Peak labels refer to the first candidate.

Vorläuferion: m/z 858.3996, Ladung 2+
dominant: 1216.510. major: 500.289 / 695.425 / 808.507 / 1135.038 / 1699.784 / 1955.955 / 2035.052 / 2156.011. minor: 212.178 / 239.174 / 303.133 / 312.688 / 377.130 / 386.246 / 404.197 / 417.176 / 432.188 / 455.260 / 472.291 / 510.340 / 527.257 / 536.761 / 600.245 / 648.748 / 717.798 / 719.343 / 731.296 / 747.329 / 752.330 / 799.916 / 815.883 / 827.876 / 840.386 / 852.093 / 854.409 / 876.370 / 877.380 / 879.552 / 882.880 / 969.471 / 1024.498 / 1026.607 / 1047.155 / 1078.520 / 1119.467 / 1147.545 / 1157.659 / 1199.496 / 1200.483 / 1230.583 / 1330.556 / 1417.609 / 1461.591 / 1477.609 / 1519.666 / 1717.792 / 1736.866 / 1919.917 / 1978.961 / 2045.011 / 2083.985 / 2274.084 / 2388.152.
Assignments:
| m/z | ion |
|---|---|
| 747.329 | y7 |
| 876.370 | y8 |
| 1119.467 | y10 |
| 1216.510 | y11 |
| 1330.556 | y12 |
| 239.174 | b2 |
| 386.246 | b3 |
| 500.289 | b4 |
| 969.471 | b8 |
| 1199.496 | y11-17 |
| 600.245 | y11-17^2+ |
| 472.291 | a4 |
Best candidate: (+26)-LVFNPDQEDLDGDGR (85%)
Mods: an acetaldehyde adduct on the N-terminus
Calculated monoisotopic mass: 1714.7798 Da
Error: +2.8 ppm
Backbone bonds with an ion: 6 of 14
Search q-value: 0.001
Protein: Thrombospondin-2 (THBS2, P35442)
Position in protein: 914-928
Taxon: Homo sapiens
Neutral mass: 1714.785 Da
Residues the ladder does not order: L1-V2, D6-Q7, D9-R15

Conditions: The sample comes from Homo sapiens. Digestion of the proteins employed trypsin. Instrument: timsTOF Pro. Processing: isotope clusters collapsed and converted to charge 1; other peaks left as measured.